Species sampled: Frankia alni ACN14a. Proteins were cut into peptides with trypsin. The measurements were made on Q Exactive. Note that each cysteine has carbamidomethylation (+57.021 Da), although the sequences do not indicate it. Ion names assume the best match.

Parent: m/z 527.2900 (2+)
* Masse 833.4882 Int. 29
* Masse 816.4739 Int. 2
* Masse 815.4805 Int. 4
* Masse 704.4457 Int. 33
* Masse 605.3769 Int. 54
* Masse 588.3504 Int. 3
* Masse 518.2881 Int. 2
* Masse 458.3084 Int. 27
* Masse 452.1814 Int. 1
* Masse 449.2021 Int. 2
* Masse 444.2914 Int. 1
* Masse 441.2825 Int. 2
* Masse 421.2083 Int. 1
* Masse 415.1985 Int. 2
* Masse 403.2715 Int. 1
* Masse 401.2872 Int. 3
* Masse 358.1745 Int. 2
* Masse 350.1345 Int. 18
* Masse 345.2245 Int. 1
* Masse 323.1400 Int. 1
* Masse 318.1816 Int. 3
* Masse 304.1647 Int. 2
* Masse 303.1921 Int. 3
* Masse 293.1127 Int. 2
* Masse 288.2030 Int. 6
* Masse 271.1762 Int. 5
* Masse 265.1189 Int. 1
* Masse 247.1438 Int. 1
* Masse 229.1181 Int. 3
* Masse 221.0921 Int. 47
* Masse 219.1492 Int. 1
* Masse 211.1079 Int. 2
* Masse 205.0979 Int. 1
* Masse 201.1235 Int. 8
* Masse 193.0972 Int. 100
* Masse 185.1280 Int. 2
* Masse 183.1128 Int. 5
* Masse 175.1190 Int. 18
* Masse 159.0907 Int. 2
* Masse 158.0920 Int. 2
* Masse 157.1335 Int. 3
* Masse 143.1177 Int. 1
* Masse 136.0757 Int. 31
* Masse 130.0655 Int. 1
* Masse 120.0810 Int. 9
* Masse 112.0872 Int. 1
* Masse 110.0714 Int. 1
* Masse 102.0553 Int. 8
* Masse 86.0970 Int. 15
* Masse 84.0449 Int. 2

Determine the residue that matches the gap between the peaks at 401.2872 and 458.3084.
The separation is 57.0212, consistent with glycine (G) at residue mass 57.0215.

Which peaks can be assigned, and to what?
84.0449 Imm-E-H2O; 86.0970 Imm-L/I; 102.0553 Imm-E; 112.0872 Imm-R-NH3; 120.0810 Imm-F; 136.0757 Imm-Y; 158.0920 y1-NH3; 175.1190 y1; 193.0972 a2; 201.1235 int EV-CO; 205.0979 int FG; 211.1079 int EV-H2O; 219.1492 int VF-CO; 221.0921 b2; 229.1181 int EV; 247.1438 int VF; 265.1189 int YE-CO; 271.1762 y2-NH3; 288.2030 y2; 293.1127 int YE; 303.1921 y5²⁺; 304.1647 int VFG; 318.1816 int FGL; 350.1345 b3; 401.2872 y3; 421.2083 a4; 441.2825 y4-NH3; 449.2021 b4; 458.3084 y4; 518.2881 precursor-H2O²⁺; 588.3504 y5-NH3; 605.3769 y5; 704.4457 y6; 815.4805 y7-H2O; 833.4882 y7

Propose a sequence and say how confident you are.
- GYEVFGLIR 99%

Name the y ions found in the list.
y1, y2, y3, y4, y5, y6 and y7.